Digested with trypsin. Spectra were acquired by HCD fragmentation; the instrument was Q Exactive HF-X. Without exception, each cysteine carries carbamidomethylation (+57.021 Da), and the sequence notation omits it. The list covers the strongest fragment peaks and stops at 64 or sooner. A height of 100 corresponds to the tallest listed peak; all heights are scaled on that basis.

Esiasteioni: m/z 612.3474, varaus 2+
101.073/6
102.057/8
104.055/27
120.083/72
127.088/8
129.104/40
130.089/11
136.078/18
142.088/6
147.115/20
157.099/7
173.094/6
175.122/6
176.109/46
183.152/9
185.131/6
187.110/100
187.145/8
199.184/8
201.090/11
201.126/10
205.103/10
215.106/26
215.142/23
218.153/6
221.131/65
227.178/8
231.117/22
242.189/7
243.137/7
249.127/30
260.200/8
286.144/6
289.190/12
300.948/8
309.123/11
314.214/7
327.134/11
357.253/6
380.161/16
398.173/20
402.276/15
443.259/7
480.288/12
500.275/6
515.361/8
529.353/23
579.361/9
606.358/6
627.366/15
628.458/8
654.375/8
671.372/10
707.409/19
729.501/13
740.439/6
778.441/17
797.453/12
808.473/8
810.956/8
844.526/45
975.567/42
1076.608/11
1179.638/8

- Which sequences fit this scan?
  1. FTMN[+0.9840]TLLLAAK (99%)

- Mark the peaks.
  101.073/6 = ?
102.057/8 = ?
104.055/27 = immonium M
120.083/72 = immonium F
127.088/8 = ?
129.104/40 = y1-H2O
130.089/11 = y1-NH3
136.078/18 = ?
142.088/6 = ?
147.115/20 = y1
157.099/7 = ?
173.094/6 = ?
175.122/6 = ?
176.109/46 = ?
183.152/9 = ?
185.131/6 = internal LA
187.110/100 = ?
187.145/8 = internal TL-CO
199.184/8 = internal LL-CO
201.090/11 = ?
201.126/10 = y2-NH3
205.103/10 = ?
215.106/26 = ?
215.142/23 = internal TL
218.153/6 = y2
221.131/65 = a2
227.178/8 = internal LL
231.117/22 = b2-H2O
242.189/7 = ?
243.137/7 = ?
249.127/30 = b2
260.200/8 = ?
286.144/6 = ?
289.190/12 = y3
300.948/8 = ?
309.123/11 = ?
314.214/7 = ?
327.134/11 = ?
357.253/6 = ?
380.161/16 = ?
398.173/20 = ?
402.276/15 = y4
443.259/7 = internal N[+0.9840]TLL
480.288/12 = ?
500.275/6 = ?
515.361/8 = y5
529.353/23 = ?
579.361/9 = ?
606.358/6 = ?
627.366/15 = ?
628.458/8 = ?
654.375/8 = ?
671.372/10 = ?
707.409/19 = ?
729.501/13 = y7
740.439/6 = ?
778.441/17 = ?
797.453/12 = ?
808.473/8 = ?
810.956/8 = ?
844.526/45 = y8
975.567/42 = y9
1076.608/11 = y10
1179.638/8 = ?

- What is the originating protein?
  Phosphoesterase (CKN69_12920, A0A2R8A1R2, Carnobacterium divergens), residues 86 to 96; number of other genes with the same peptide: 1.